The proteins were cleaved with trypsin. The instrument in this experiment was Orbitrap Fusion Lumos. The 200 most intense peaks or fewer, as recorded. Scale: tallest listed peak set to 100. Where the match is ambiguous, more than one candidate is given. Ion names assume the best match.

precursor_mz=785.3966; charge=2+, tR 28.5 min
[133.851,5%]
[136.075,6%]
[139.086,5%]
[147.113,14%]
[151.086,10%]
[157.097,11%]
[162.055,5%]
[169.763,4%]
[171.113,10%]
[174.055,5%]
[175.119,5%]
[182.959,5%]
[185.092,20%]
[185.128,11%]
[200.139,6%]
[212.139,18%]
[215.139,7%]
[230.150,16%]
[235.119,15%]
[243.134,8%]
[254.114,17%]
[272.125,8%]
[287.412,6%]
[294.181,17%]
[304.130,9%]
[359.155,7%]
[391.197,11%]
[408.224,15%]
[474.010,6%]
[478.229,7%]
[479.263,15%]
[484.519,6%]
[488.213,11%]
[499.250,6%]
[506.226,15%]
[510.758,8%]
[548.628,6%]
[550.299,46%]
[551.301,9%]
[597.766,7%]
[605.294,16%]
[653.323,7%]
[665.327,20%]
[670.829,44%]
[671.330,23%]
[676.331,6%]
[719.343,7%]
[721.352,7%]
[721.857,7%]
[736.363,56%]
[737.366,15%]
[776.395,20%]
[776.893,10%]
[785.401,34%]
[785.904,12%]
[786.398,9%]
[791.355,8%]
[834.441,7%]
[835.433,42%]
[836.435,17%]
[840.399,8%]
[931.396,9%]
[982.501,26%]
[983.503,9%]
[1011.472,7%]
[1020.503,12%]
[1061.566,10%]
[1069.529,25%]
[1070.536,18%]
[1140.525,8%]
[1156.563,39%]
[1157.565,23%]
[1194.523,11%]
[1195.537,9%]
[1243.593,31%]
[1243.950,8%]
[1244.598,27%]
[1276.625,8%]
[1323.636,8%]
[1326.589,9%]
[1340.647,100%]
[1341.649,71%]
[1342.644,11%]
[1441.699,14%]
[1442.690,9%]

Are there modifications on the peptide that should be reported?
No, none.

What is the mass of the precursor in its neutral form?
The m/z less the proton mass (1.00728), all multiplied by 2, is 1568.779 Da.

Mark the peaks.
147.113: y1, 157.097: internal PS-CO, 171.113: internal VA, 185.092: internal PS, 212.139: b2-H2O, 230.150: b2, 254.114: internal PSS-H2O, 272.125: internal PSS, 294.181: y2, 359.155: internal PSSS, 391.197: y3-NH3, 408.224: y3, 479.263: y4, 506.226: internal PSSSF, 510.758: b10^2, 550.299: y5, 551.301: y5 iso1, 605.294: internal PSSSFV, 665.327: y6, 670.829: y13^2, 671.330: y13^2 iso1, 719.343: y7-NH3, 721.352: y14^2, 721.857: y14^2 iso1, 736.363: y7, 737.366: y7 iso1, 776.395: prec-H2O^2, 776.893: prec-H2O^2 iso1, 785.401: prec^2, 785.904: prec^2 iso1, 786.398: prec^2 iso2, 834.441: b8, 835.433: y8, 836.435: y8 iso1, 982.501: y9, 983.503: y9 iso1, 1020.503: b10, 1069.529: y10, 1070.536: y10 iso1, 1156.563: y11, 1157.565: y11 iso1, 1243.593: y12, 1244.598: y12 iso1, 1276.625: b13, 1323.636: y13-NH3, 1340.647: y13, 1341.649: y13 iso1, 1342.644: y13 iso2, 1441.699: y14, 1442.690: y14 iso1

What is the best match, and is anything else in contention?
KTPSSSFVADAANFK 99%